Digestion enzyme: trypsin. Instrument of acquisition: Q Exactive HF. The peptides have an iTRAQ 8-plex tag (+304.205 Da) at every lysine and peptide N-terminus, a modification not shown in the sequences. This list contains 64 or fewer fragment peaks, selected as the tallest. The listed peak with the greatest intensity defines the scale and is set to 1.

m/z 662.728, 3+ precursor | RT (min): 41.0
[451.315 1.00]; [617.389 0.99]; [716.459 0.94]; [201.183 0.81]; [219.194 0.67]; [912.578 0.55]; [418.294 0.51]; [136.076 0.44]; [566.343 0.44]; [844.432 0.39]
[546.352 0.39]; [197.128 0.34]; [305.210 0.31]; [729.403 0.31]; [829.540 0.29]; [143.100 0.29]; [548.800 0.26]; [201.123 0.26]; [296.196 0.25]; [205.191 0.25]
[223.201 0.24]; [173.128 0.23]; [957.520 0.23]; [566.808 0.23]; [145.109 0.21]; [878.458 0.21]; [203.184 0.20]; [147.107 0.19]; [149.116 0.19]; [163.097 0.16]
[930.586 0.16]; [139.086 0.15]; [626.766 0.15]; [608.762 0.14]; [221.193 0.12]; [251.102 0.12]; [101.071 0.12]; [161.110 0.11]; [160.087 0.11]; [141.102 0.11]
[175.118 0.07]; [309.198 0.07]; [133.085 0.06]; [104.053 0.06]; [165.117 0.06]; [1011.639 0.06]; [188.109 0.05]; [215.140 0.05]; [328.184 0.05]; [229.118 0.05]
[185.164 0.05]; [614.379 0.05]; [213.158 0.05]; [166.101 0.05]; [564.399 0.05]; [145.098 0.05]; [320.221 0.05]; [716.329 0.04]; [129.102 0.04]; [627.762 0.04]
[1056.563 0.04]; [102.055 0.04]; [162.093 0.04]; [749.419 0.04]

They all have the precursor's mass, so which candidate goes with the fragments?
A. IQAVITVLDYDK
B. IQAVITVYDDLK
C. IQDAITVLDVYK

A, IQAVITVLDYDK. The counts of b and y ions that match are 11 for A, 9 for B and 4 for C.

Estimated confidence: 99%
Fragment assignments: Q immonium at 101.071 | Y immonium at 136.076 | internal-TV-CO at 173.128 | internal-VI-CO at 185.164 | internal-IT-H2O at 197.128 | internal-TV at 201.123 | internal-VI at 213.158 | internal-IT at 215.140 | internal-LD at 229.118 | cleaved tag at 305.210 | internal-VLD at 328.184 | b1 at 418.294 | y1 at 451.315 | b2 at 546.352 | y2 at 566.343 | b3 at 617.389 | b4 at 716.459 | y3 at 729.403 | b5 at 829.540 | y4 at 844.432 | b6-H2O at 912.578 | b6 at 930.586 | y5 at 957.520 | b7-H2O at 1011.639